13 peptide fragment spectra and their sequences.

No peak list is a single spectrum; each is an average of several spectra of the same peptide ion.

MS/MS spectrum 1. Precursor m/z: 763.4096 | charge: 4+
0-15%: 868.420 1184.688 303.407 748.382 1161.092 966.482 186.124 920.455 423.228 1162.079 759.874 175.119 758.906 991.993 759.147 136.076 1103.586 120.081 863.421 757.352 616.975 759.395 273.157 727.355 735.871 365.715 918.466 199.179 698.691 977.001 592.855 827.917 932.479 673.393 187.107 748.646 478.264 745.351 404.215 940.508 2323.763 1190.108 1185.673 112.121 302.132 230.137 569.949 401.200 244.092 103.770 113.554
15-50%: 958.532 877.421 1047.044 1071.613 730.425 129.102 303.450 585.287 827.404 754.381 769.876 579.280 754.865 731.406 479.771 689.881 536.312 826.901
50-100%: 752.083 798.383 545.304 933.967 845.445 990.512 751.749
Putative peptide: GNNRQIDIRGMGPENTLILIDGKPVSSR
P(correct): 90%
Calculated mass: 3049.6091 Da; Matched intensity: 70%; Source protein: Ferrienterobactin receptor (fepA, P05825); Order taken from the database: G1-D7, I8-E14, P24-S27
Peak annotations:
* 175.119 = y1
* 186.124 = int GK
* 187.107 = int VS
* 244.092 = int EN
* 273.157 = y5^2
* 365.715 = y7^2
* 423.228 = y8^2
* 479.771 = y9^2
* 536.312 = y10^2
* 545.304 = y5
* 585.287 = b16^3
* 592.855 = y11^2
* 673.393 = y6
* 730.425 = y7
* 751.749 = y21^3
* 752.083 = y21^3 iso1
* 758.906 = prec-H2O^4
* 759.147 = prec-NH3^4
* 759.395 = prec-NH3^4 iso1
* 769.876 = b14^2
* 798.383 = b7
* 826.901 = b15^2
* 827.404 = b15^2 iso1
* 827.917 = b15^2 iso2
* 845.445 = y8
* 868.420 = b16-H2O^2
* 877.421 = b16^2
* 933.967 = b17^2
* 940.508 = y9-H2O
* 958.532 = y9
* 990.512 = b18^2
* 1047.044 = b19^2
* 1071.613 = y10
* 1103.586 = b20^2
* 1161.092 = b21^2
* 1184.688 = y11
* 1185.673 = y11 iso1

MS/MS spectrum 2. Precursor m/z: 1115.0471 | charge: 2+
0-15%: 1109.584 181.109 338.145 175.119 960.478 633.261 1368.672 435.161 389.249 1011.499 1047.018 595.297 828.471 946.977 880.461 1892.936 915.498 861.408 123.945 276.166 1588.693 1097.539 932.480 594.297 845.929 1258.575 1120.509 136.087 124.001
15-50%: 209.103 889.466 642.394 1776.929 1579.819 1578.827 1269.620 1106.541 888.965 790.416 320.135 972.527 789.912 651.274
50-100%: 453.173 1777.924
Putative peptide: HAEDPTPLVC(cam)HGSWPGVITR
P(correct): 99%
Calculated mass: 2228.0797 Da; Matched intensity: 90%; Source protein: dITP/XTP pyrophosphatase (rdgB, P52061); Order taken from the database: H1-A2, P5-T6, P7-L8, P15-V17
Peak annotations:
* 175.119 = y1
* 181.109 = a2
* 209.103 = b2
* 276.166 = y2
* 320.135 = b3-H2O
* 338.145 = b3
* 389.249 = y3
* 435.161 = b4-H2O
* 453.173 = b4
* 633.261 = b6-H2O
* 642.394 = y6
* 651.274 = b6
* 789.912 = y14^2
* 790.416 = y14^2 iso1
* 828.471 = y7
* 861.408 = b8
* 880.461 = y16-NH3^2
* 888.965 = y16^2
* 889.466 = y16^2 iso1
* 915.498 = y8
* 932.480 = a9
* 960.478 = b9
* 972.527 = y9
* 1106.541 = prec-NH3^2
* 1109.584 = y10
* 1120.509 = b10
* 1269.620 = y11
* 1368.672 = y12
* 1578.827 = y14
* 1579.819 = y14 iso1
* 1776.929 = y16
* 1777.924 = y16 iso1

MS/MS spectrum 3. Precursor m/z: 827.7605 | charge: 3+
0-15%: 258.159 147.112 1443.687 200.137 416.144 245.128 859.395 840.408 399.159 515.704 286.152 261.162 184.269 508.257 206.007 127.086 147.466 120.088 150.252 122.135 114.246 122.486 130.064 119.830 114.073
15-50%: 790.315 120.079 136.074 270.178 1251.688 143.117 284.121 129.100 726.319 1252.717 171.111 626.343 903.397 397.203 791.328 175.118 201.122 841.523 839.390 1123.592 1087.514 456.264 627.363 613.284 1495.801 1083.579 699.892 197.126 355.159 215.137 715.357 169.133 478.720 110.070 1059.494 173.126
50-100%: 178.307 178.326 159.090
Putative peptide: GIVWPDAIAPFQVAILPM(ox)N(deam)M(ox)HK
P(correct): 90%
Calculated mass: 2480.2596 Da; Matched intensity: 37%; Source protein: Proline--tRNA ligase (proS, P16659); Order taken from the database: G1-I2, W4-V13, A14-I15, P17-H21
Peak annotations:
* 110.070 = imm(H)
* 120.079 = imm(F)
* 129.100 = y1-H2O
* 143.117 = a2
* 147.112 = y1
* 159.090 = imm(W)
* 171.111 = b2
* 270.178 = b3
* 284.121 = int PDA
* 397.203 = int PDAI
* 399.159 = int WPD
* 726.319 = y6-CH4SO
* 790.315 = y6
* 791.328 = y6 iso1
* 839.390 = y7-CH4SO
* 840.408 = y7-CH4SO iso1
* 903.397 = y7
* 1087.514 = y9

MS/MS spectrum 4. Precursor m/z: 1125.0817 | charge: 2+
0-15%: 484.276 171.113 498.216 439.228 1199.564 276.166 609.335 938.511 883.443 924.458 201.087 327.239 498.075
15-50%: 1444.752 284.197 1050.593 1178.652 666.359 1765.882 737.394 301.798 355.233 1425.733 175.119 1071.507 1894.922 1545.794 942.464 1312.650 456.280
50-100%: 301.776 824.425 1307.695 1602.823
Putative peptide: GLLAEYGTHEQLLSAGGLYTR
P(correct): 99%
Calculated mass: 2248.1488 Da; Matched intensity: 83%; Order taken from the database: G1-L2, G17-L18
Peak annotations:
* 171.113 = b2
* 175.119 = y1
* 201.087 = int AE
* 276.166 = y2
* 284.197 = b3
* 327.239 = a4
* 355.233 = b4
* 439.228 = y3
* 456.280 = a5
* 484.276 = b5
* 609.335 = y5
* 666.359 = y6
* 737.394 = y7
* 824.425 = y8
* 883.443 = y16^2
* 924.458 = b9-H2O
* 942.464 = b9
* 1050.593 = y10
* 1071.507 = b10
* 1178.652 = y11
* 1199.564 = b11
* 1307.695 = y12
* 1312.650 = b12
* 1425.733 = b13
* 1444.752 = y13
* 1545.794 = y14
* 1602.823 = y15
* 1765.882 = y16
* 1894.922 = y17

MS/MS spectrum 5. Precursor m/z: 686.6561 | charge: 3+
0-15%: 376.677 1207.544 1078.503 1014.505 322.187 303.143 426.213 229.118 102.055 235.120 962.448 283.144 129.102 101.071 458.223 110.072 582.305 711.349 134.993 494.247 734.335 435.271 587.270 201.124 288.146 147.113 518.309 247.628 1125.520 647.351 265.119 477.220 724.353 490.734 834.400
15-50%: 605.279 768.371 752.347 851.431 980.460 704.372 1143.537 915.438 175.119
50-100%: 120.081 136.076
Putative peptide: HPAGNQFVEYFGEM(ox)LFR
P(correct): 99%
Calculated mass: 2056.9465 Da; Matched intensity: 95%; Order taken from the database: H1-P2, A3-N5
Peak annotations:
* 101.071 = imm(Q)
* 102.055 = imm(E)
* 110.072 = imm(H)
* 120.081 = imm(F)
* 136.076 = imm(Y)
* 175.119 = y1
* 201.124 = int VE-CO
* 229.118 = int VE
* 235.120 = b2
* 283.144 = y4-NH3^2
* 288.146 = b3-H2O
* 303.143 = b6^2
* 322.187 = y2
* 376.677 = b7^2
* 426.213 = b8^2
* 435.271 = y3
* 458.223 = y7^2
* 477.220 = b5
* 490.734 = b9^2
* 518.309 = y4-CH4SO
* 582.305 = y4
* 587.270 = b6-H2O
* 605.279 = b6
* 647.351 = y5-CH4SO
* 704.372 = y6-CH4SO
* 711.349 = y5
* 724.353 = a7
* 734.335 = b7-H2O
* 752.347 = b7
* 768.371 = y6
* 851.431 = y7-CH4SO
* 915.438 = y7
* 962.448 = b9-H2O
* 980.460 = b9
* 1014.505 = y8-CH4SO
* 1078.503 = y8
* 1125.520 = b10-H2O
* 1143.537 = y9-CH4SO
* 1207.544 = y9

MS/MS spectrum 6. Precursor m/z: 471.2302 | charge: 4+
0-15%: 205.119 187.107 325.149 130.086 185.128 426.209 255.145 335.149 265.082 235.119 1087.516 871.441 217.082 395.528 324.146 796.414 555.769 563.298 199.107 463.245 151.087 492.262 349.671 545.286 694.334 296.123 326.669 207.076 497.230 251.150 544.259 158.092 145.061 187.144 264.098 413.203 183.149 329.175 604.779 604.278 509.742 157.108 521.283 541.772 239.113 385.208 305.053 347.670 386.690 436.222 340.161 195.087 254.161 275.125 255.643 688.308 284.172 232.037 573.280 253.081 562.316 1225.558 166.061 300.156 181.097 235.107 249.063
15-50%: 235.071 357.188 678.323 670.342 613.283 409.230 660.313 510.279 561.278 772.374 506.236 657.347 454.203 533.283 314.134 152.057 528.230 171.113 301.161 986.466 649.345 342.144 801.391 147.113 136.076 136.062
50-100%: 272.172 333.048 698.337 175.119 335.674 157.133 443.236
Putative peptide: GSRPYHPTDVDFTHPR
P(correct): 99%
Calculated mass: 1880.8918 Da; Matched intensity: 51%; Source protein: Soluble pyridine nucleotide transhydrogenase (sthA, P27306); Order taken from the database: G1-S2, P4-Y5
Peak annotations:
* 136.076 = imm(Y)
* 145.061 = b2
* 151.087 = b3^2
* 157.108 = y1-H2O
* 158.092 = y1-NH3
* 171.113 = int PT-CO
* 175.119 = y1
* 181.097 = int PT-H2O
* 199.107 = int PT
* 205.119 = y3^2
* 217.082 = int TD
* 235.119 = int HP
* 239.113 = int TH
* 254.161 = y2-H2O
* 255.145 = y2-NH3
* 255.643 = y4^2
* 272.172 = y2
* 296.123 = int PTD-H2O
* 301.161 = b3
* 314.134 = int PTD
* 329.175 = y5^2
* 349.671 = b6^2
* 386.690 = y6^2
* 395.528 = y10^3
* 409.230 = y3
* 413.203 = int PTDV
* 436.222 = y7^2
* 492.262 = y4-H2O
* 497.230 = b9-H2O^2
* 506.236 = b9^2
* 510.279 = y4
* 528.230 = int PTDVD
* 533.283 = a5
* 544.259 = y9^2
* 555.769 = b10^2
* 561.278 = b5
* 604.278 = b11-H2O^2
* 604.779 = b11-H2O^2 iso1
* 613.283 = b11^2
* 657.347 = y5
* 670.342 = a6
* 698.337 = b6
* 772.374 = y6
* 871.441 = y7
* 986.466 = y8
* 1087.516 = y9
* 1225.558 = b11

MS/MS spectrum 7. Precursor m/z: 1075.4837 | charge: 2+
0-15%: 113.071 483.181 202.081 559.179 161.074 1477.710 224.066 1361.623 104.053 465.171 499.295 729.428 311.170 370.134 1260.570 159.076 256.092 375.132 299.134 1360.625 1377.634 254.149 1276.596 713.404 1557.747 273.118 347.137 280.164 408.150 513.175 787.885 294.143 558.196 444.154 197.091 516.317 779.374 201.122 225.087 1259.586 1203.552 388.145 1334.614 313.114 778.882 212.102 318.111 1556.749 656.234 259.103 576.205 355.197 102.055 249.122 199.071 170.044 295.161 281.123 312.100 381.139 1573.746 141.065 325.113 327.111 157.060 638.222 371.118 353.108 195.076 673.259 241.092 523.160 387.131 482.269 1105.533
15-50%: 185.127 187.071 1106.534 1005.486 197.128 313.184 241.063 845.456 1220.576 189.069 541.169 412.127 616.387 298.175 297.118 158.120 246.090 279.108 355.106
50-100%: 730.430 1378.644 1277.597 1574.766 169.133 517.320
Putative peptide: GMGESNPVTGNTCDN(deam)VKQRAA
P(correct): 98%
Calculated mass: 2148.9528 Da; Matched intensity: 42%; Source protein: Outer membrane protein A (ompA, P0A910); Order taken from the database: G1-M2, S5-N6, C13-A21
Peak annotations:
* 102.055 = imm(E)
* 104.053 = imm(M)
* 161.074 = a2
* 189.069 = b2
* 246.090 = b3
* 273.118 = int TGN
* 280.164 = int PVT-H2O
* 281.123 = int SNP-H2O
* 298.175 = int PVT
* 299.134 = int SNP
* 311.170 = int NPV
* 318.111 = int MGE
* 347.137 = a4
* 355.197 = int PVTG
* 375.132 = b4
* 388.145 = int GESN
* 444.154 = b5-H2O
* 558.196 = b6-H2O
* 559.179 = b6-NH3
* 576.205 = b6
* 656.234 = b7-NH3
* 673.259 = b7
* 778.882 = y15-H2O^2
* 779.374 = y15-NH3^2
* 787.885 = y15^2
* 1005.486 = y9
* 1106.534 = y10
* 1203.552 = y11-NH3
* 1220.576 = y11
* 1259.586 = y12-H2O
* 1260.570 = y12-NH3
* 1277.597 = y12
* 1360.625 = y13-H2O
* 1361.623 = y13-NH3
* 1378.644 = y13
* 1477.710 = y14
* 1556.749 = y15-H2O
* 1557.747 = y15-NH3
* 1574.766 = y15

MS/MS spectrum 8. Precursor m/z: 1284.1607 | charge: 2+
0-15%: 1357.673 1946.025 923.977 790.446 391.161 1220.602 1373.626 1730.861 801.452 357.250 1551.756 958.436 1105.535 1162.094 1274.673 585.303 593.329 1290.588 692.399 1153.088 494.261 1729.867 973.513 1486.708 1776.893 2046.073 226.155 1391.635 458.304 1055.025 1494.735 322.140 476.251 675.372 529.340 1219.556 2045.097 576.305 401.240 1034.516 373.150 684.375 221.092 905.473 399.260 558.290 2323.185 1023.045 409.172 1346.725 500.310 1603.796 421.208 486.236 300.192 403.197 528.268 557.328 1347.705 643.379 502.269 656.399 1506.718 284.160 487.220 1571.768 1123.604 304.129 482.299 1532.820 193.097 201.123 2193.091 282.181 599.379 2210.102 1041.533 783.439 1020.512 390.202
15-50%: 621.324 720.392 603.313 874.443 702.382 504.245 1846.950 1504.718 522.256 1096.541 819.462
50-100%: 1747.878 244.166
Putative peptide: GYTSLVVVPVGHHSVEDFN(deam)ATLPK
P(correct): 99%
Calculated mass: 2566.3068 Da; Matched intensity: 43%; Source protein: Oxygen-insensitive NAD(P)H nitroreductase (nfsB, P38489); Order taken from the database: G1-Y2, P9-H13, S14-V15, E16-D17, F18-N19, A20-T21, P23-K24
Peak annotations:
* 193.097 = a2
* 221.092 = b2
* 226.155 = y2-H2O
* 244.166 = y2
* 282.181 = int SLV-H2O
* 300.192 = int SLV
* 304.129 = b3-H2O
* 322.140 = b3
* 357.250 = y3
* 391.161 = b4-H2O
* 399.260 = int SLVV
* 401.240 = int TSLV
* 409.172 = b4
* 494.261 = a5
* 504.245 = b5-H2O
* 522.256 = b5
* 528.268 = int PVGHH
* 529.340 = y5
* 593.329 = a6
* 603.313 = b6-H2O
* 621.324 = b6
* 692.399 = a7
* 702.382 = b7-H2O
* 720.392 = b7
* 801.452 = b8-H2O
* 819.462 = b8
* 1123.604 = y21^2
* 1346.725 = b13
* 1532.820 = b15
* 1730.861 = y16-H2O
* 1776.893 = b17
* 2046.073 = y19

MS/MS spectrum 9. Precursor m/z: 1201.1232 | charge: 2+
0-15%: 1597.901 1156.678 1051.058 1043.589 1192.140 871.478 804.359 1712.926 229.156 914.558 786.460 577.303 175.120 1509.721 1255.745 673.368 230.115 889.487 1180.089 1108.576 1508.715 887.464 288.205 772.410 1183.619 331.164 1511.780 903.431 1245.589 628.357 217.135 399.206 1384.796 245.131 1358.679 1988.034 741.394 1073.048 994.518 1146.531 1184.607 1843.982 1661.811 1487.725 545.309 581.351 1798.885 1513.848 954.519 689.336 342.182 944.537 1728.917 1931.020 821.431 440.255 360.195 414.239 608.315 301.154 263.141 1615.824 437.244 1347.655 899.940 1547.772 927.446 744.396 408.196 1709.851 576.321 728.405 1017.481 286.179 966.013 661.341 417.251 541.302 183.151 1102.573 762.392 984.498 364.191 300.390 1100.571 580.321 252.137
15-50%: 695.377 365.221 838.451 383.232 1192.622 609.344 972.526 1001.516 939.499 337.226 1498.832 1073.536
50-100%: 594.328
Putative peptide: GKDLGSMDVNEVIEKLQQEIR
P(correct): 99%
Calculated mass: 2400.2319 Da; Matched intensity: 32%; Source protein: Threonine--tRNA ligase (thrS, P0A8M3); Order taken from the database: G1-K2
Peak annotations:
* 175.120 = y1
* 288.205 = y2
* 301.154 = b3
* 414.239 = b4
* 417.251 = y3
* 545.309 = y4
* 661.341 = a7
* 673.368 = y5
* 689.336 = b7
* 741.394 = y12-NH3^2
* 786.460 = y6
* 804.359 = b8
* 903.431 = b9
* 914.558 = y7
* 966.013 = y16^2
* 984.498 = b18-NH3^2
* 994.518 = y17^2
* 1017.481 = b10
* 1043.589 = y8
* 1051.058 = y18^2
* 1108.576 = y19^2
* 1146.531 = b11
* 1156.678 = y9
* 1192.140 = prec-H2O^2
* 1192.622 = prec-NH3^2
* 1245.589 = b12
* 1255.745 = y10
* 1358.679 = b13
* 1384.796 = y11
* 1487.725 = b14
* 1498.832 = y12
* 1597.901 = y13
* 1615.824 = b15
* 1712.926 = y14
* 1728.917 = b16
* 1843.982 = y15
* 1931.020 = y16
* 1988.034 = y17

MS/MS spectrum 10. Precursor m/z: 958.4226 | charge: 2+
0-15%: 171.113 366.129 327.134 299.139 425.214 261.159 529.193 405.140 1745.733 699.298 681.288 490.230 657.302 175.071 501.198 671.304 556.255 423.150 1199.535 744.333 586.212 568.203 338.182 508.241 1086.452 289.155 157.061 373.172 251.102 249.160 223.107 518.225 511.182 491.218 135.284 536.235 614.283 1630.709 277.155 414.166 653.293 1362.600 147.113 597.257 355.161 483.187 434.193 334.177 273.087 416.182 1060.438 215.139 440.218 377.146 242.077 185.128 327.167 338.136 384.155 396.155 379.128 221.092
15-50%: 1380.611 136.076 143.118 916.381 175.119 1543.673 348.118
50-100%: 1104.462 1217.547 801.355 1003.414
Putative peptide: GIN(deam)SYYLTSDGSTMSYR
P(correct): 99%
Calculated mass: 1914.8306 Da; Matched intensity: 84%; Source protein: NADH-quinone oxidoreductase subunit C/D (nuoC, P33599); Order taken from the database: G1-I2
Peak annotations:
* 136.076 = imm(Y)
* 143.118 = a2
* 171.113 = b2
* 175.119 = y1
* 215.139 = int LT
* 223.107 = int SY-CO
* 249.160 = int YL-CO
* 251.102 = int SY
* 277.155 = int YL
* 299.139 = int YY-CO
* 327.134 = int YY
* 338.182 = y2
* 348.118 = int N(deam)SY-H2O
* 355.161 = b4-H2O
* 366.129 = int N(deam)SY
* 373.172 = b4
* 377.146 = int GSTM
* 396.155 = int SYY-H2O
* 414.166 = int SYY
* 425.214 = y3
* 440.218 = int YYL
* 483.187 = int TMSY
* 508.241 = a5
* 518.225 = b5-H2O
* 529.193 = int N(deam)SYY
* 536.235 = b5
* 556.255 = y4
* 657.302 = y5
* 671.304 = a6
* 681.288 = b6-H2O
* 699.298 = b6
* 744.333 = y6
* 801.355 = y7
* 916.381 = y8
* 1003.414 = y9
* 1086.452 = y10-H2O
* 1104.462 = y10
* 1199.535 = y11-H2O
* 1217.547 = y11
* 1362.600 = y12-H2O
* 1380.611 = y12
* 1543.673 = y13
* 1630.709 = y14
* 1745.733 = y15

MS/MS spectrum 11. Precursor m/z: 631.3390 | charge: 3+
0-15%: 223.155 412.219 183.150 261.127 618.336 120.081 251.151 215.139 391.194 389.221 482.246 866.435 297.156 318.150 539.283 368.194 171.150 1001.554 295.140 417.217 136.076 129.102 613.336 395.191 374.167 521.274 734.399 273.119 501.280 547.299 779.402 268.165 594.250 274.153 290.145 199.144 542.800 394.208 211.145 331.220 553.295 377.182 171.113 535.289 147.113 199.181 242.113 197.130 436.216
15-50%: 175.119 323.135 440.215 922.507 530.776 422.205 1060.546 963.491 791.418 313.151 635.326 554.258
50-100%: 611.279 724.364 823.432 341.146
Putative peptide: HIPAQALTPPSAELQYR
P(correct): 99%
Calculated mass: 1890.9952 Da; Matched intensity: 20%; Order taken from the database: H1-I2, P3-Q5, L7-T8, A12-Y16
Peak annotations:
* 136.076 = imm(Y)
* 175.119 = y1
* 223.155 = a2
* 251.151 = b2
* 274.153 = b5^2
* 482.246 = y8^2
* 530.776 = y9^2
* 547.299 = b5
* 618.336 = b6
* 779.402 = y6
* 866.435 = y7
* 963.491 = y8
* 1060.546 = y9

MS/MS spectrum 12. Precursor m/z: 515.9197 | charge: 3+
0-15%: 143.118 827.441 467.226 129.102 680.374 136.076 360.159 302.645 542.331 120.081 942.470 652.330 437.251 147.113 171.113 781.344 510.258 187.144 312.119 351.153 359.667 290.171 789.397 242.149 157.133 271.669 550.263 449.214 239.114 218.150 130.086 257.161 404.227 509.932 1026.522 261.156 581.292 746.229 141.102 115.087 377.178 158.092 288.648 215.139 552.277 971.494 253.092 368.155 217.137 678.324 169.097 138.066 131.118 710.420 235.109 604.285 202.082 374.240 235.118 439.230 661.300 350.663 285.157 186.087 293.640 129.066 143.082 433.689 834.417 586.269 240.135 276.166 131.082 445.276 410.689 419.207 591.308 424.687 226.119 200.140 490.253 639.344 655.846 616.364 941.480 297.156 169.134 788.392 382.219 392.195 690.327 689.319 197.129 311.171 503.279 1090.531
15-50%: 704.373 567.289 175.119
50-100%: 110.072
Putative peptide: HTEVHN(deam)FIYQTR
P(correct): 99%
Calculated mass: 1544.7372 Da; Matched intensity: 51%; Source protein: RNase adapter protein RapZ (rapZ, P0A894); Order taken from the database: H1-T2
Peak annotations:
* 110.072 = imm(H)
* 120.081 = imm(F)
* 136.076 = imm(Y)
* 158.092 = y1-NH3
* 175.119 = y1
* 239.114 = b2
* 253.092 = int HN(deam)
* 261.156 = int FI
* 276.166 = y2
* 293.640 = b5-H2O^2
* 302.645 = b5^2
* 351.153 = b6-H2O^2
* 360.159 = b6^2
* 368.155 = b3
* 404.227 = y3
* 424.687 = b7-H2O^2
* 433.689 = b7^2
* 439.230 = a4
* 449.214 = b4-H2O
* 467.226 = b4
* 550.263 = y4-NH3
* 552.277 = int FIYQ
* 567.289 = y4
* 581.292 = y9-NH3^2
* 586.269 = b5-H2O
* 604.285 = b5
* 680.374 = y5
* 827.441 = y6
* 942.470 = y7

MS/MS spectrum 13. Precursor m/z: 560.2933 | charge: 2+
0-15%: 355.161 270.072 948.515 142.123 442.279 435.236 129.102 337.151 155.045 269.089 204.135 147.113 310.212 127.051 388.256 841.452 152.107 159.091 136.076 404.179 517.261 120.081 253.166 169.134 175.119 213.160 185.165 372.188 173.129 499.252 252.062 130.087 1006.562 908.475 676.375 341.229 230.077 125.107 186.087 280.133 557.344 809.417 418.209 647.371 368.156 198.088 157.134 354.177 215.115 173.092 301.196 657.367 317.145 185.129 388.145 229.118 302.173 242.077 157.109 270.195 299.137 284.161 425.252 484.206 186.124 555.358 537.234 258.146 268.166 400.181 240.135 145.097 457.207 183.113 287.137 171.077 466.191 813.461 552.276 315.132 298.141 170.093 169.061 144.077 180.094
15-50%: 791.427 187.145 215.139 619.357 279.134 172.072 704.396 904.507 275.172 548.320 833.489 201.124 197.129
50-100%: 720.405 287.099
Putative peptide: GNDITALRPY
P(correct): 99%
Calculated mass: 1118.5720 Da; Matched intensity: 43%; Order taken from the database: G1-N2, P9-Y10
Peak annotations:
* 136.076 = imm(Y)
* 144.077 = a2
* 155.045 = b2-NH3
* 172.072 = b2
* 269.089 = b3-H2O
* 270.072 = b3-NH3
* 279.134 = y2
* 280.133 = y2 iso1
* 287.099 = b3
* 341.229 = int ALR
* 372.188 = a4
* 400.181 = b4
* 418.209 = y3-NH3
* 435.236 = y3
* 442.279 = int TALR
* 484.206 = b5-NH3
* 548.320 = y4
* 619.357 = y5
* 720.405 = y6
* 813.461 = a8
* 833.489 = y7
* 841.452 = b8
* 948.515 = y8

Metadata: Organism: Escherichia coli. Fragmentation mode: HCD.